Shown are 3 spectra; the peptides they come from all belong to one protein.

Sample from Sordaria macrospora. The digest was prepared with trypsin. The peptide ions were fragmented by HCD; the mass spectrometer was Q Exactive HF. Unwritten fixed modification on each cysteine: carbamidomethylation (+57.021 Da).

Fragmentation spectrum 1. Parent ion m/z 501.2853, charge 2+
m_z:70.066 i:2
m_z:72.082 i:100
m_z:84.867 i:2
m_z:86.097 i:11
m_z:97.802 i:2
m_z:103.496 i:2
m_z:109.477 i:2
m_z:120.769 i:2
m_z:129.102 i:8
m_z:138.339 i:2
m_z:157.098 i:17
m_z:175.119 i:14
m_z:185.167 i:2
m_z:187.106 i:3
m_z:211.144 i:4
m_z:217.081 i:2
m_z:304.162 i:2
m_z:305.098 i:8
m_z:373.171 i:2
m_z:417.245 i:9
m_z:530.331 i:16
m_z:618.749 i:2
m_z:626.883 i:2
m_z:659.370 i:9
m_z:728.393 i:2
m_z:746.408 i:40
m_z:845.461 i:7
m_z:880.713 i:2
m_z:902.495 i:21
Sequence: VGVSEILER
ID confidence: near certain
Alternative assignments: none close
Identified fragments:
m_z:70.066 i:2 annotation:unknown
m_z:72.082 i:100 annotation:V immonium
m_z:84.867 i:2 annotation:unknown
m_z:86.097 i:11 annotation:L/I immonium
m_z:97.802 i:2 annotation:unknown
m_z:103.496 i:2 annotation:unknown
m_z:109.477 i:2 annotation:unknown
m_z:120.769 i:2 annotation:unknown
m_z:129.102 i:8 annotation:a2
m_z:138.339 i:2 annotation:unknown
m_z:157.098 i:17 annotation:b2
m_z:175.119 i:14 annotation:y1
m_z:185.167 i:2 annotation:unknown
m_z:187.106 i:3 annotation:int(VS)
m_z:211.144 i:4 annotation:unknown
m_z:217.081 i:2 annotation:int(SE)
m_z:304.162 i:2 annotation:y2
m_z:305.098 i:8 annotation:unknown
m_z:373.171 i:2 annotation:int(GVSE)
m_z:417.245 i:9 annotation:y3
m_z:530.331 i:16 annotation:y4
m_z:618.749 i:2 annotation:unknown
m_z:626.883 i:2 annotation:unknown
m_z:659.370 i:9 annotation:y5
m_z:728.393 i:2 annotation:y6-H2O
m_z:746.408 i:40 annotation:y6
m_z:845.461 i:7 annotation:unknown
m_z:880.713 i:2 annotation:unknown
m_z:902.495 i:21 annotation:y8

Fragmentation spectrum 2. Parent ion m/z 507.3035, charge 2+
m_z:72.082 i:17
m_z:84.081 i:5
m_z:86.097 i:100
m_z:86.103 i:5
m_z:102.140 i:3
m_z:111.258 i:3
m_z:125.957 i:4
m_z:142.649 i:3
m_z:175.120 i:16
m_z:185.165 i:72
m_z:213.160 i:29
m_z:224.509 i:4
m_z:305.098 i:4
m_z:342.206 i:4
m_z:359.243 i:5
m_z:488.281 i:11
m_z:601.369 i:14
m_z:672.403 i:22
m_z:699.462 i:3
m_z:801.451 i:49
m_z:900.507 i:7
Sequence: IVEAIEAIR
ID confidence: near certain
Alternative assignments: none close
Identified fragments:
m_z:72.082 i:17 annotation:V immonium
m_z:84.081 i:5 annotation:unknown
m_z:86.097 i:100 annotation:L/I immonium
m_z:86.103 i:5 annotation:unknown
m_z:102.140 i:3 annotation:unknown
m_z:111.258 i:3 annotation:unknown
m_z:125.957 i:4 annotation:unknown
m_z:142.649 i:3 annotation:unknown
m_z:175.120 i:16 annotation:y1
m_z:185.165 i:72 annotation:a2
m_z:213.160 i:29 annotation:b2
m_z:224.509 i:4 annotation:unknown
m_z:305.098 i:4 annotation:unknown
m_z:342.206 i:4 annotation:b3
m_z:359.243 i:5 annotation:y3
m_z:488.281 i:11 annotation:y4
m_z:601.369 i:14 annotation:y5
m_z:672.403 i:22 annotation:y6
m_z:699.462 i:3 annotation:unknown
m_z:801.451 i:49 annotation:y7
m_z:900.507 i:7 annotation:y8

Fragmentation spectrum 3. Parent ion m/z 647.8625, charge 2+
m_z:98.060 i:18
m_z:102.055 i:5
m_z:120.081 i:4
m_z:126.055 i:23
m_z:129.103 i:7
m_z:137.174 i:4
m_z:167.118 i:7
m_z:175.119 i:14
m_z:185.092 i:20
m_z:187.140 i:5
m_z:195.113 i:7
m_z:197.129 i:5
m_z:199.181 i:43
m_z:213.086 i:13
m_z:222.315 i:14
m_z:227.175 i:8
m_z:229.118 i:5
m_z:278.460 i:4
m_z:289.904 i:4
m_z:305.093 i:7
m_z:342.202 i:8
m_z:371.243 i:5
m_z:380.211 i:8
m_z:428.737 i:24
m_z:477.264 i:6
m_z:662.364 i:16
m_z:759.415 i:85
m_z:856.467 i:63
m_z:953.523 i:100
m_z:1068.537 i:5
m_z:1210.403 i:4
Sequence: ILDPPPGYAPVR
ID confidence: near certain
Alternative assignments: none close
Identified fragments:
m_z:98.060 i:18 annotation:unknown
m_z:102.055 i:5 annotation:unknown
m_z:120.081 i:4 annotation:unknown
m_z:126.055 i:23 annotation:unknown
m_z:129.103 i:7 annotation:unknown
m_z:137.174 i:4 annotation:unknown
m_z:167.118 i:7 annotation:int(PP-CO)
m_z:175.119 i:14 annotation:y1
m_z:185.092 i:20 annotation:int(DP-CO)
m_z:187.140 i:5 annotation:unknown
m_z:195.113 i:7 annotation:int(PP)
m_z:197.129 i:5 annotation:int(PV)
m_z:199.181 i:43 annotation:a2
m_z:213.086 i:13 annotation:int(DP)
m_z:222.315 i:14 annotation:unknown
m_z:227.175 i:8 annotation:b2
m_z:229.118 i:5 annotation:int(LD)
m_z:278.460 i:4 annotation:unknown
m_z:289.904 i:4 annotation:unknown
m_z:305.093 i:7 annotation:unknown
m_z:342.202 i:8 annotation:b3
m_z:371.243 i:5 annotation:y3
m_z:380.211 i:8 annotation:y7²⁺
m_z:428.737 i:24 annotation:y8²⁺
m_z:477.264 i:6 annotation:y9²⁺
m_z:662.364 i:16 annotation:y6
m_z:759.415 i:85 annotation:y7
m_z:856.467 i:63 annotation:y8
m_z:953.523 i:100 annotation:y9
m_z:1068.537 i:5 annotation:y10
m_z:1210.403 i:4 annotation:unknown

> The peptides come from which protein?
TOG domain-containing protein (SMACR_00424, A0A8S8ZUL2).

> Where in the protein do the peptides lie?
ILDPPPGYAPVR (326-337), VGVSEILER (758-766), IVEAIEAIR (1144-1152).

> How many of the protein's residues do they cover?
They account for 30 of the protein's 1215 residues (2%).